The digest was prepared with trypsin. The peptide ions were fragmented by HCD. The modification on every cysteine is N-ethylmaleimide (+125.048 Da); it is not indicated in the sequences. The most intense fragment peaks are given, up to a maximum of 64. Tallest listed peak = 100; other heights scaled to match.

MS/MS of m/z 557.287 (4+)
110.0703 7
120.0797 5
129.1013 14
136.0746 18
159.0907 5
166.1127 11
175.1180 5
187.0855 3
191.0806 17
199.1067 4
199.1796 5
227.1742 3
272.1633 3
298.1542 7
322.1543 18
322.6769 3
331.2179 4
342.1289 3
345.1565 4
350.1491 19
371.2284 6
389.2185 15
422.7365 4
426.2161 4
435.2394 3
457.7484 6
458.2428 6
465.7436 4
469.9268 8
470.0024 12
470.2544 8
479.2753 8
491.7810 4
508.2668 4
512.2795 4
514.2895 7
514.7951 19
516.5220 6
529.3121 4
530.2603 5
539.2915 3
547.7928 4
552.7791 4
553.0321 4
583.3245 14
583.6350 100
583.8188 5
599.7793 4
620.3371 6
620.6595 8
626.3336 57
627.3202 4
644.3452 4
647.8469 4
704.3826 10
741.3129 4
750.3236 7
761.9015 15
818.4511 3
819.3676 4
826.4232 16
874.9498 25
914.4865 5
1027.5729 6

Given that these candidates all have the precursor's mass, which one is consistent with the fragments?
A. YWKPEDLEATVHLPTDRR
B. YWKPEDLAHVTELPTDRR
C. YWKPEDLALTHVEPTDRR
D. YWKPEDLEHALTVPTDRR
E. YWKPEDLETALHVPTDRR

D: YWKPEDLEHALTVPTDRR. Count the b and y ions that match: 18 for A, 16 for B, 16 for C, 22 for D and 18 for E.

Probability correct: 99%
Interpreted peaks:
* 110.07 = imm H
* 136.07 = imm Y
* 159.09 = imm W
* 166.11 = y2^2
* 175.12 = y1
* 199.11 = PT internal
* 322.15 = a2
* 322.68 = y5^2
* 331.22 = y2
* 342.13 = PED internal
* 350.15 = b2
* 389.22 = y10^3
* 422.74 = y7^2
* 469.93 = y12^3
* 470.00 = y16^4
* 470.25 = y16^4 M+1
* 479.28 = y8^2
* 508.27 = y13^3
* 514.80 = y9^2
* 516.52 = y17^4
* 552.78 = precursor-H2O^4
* 553.03 = precursor-NH3^4
* 583.32 = y10^2
* 583.64 = y15^3
* 599.78 = b9^2
* 626.33 = y16^3
* 627.32 = y5-NH3
* 644.35 = y5
* 647.85 = y11^2
* 704.38 = y12^2
* 761.90 = y13^2
* 819.37 = b6
* 826.42 = y14^2
* 874.95 = y15^2